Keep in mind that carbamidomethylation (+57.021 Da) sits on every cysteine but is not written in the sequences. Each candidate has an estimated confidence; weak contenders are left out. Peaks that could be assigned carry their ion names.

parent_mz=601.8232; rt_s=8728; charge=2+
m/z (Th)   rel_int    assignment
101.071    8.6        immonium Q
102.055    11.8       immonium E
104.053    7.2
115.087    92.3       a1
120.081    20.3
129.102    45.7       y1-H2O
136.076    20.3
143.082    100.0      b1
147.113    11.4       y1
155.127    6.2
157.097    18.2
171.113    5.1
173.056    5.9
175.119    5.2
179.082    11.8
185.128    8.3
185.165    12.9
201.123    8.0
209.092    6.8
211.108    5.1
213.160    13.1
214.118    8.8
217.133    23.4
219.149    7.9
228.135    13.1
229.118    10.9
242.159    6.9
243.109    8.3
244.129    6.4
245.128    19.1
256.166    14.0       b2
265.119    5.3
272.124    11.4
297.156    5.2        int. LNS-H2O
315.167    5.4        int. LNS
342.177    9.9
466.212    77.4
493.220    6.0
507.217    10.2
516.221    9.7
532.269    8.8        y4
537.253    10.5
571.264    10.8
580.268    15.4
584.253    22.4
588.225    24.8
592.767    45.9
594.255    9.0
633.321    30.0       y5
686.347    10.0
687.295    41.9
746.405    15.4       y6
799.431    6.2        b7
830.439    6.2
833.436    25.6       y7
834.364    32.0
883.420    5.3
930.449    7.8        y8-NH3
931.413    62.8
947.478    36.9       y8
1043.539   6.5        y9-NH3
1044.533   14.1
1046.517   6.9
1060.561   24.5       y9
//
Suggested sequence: [Carbamyl]-VLNSLTQQEK (secure, 99%)
Elemental formula: C50H87N15O19; Monoisotopic mass: 1201.6303 Da; Error: +1.3 ppm; Cleavages seen: 8 of 9; Source protein: Golgi-specific brefeldin A-resistance guanine nucleotide exchange factor 1 (GBF1, Q92538); Residues: 597-606; Measured neutral mass: 1201.632 Da

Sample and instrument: Origin (species): Homo sapiens. Sample details: material: cells; strain: 143B.TK- and its rho0 derivative (mixed); method: SILAC labelling, Q Exactive; silac mix: rho0 cells versus parental 143B.TK- cells. The digesting enzyme was trypsin. Fragmentation | HCD.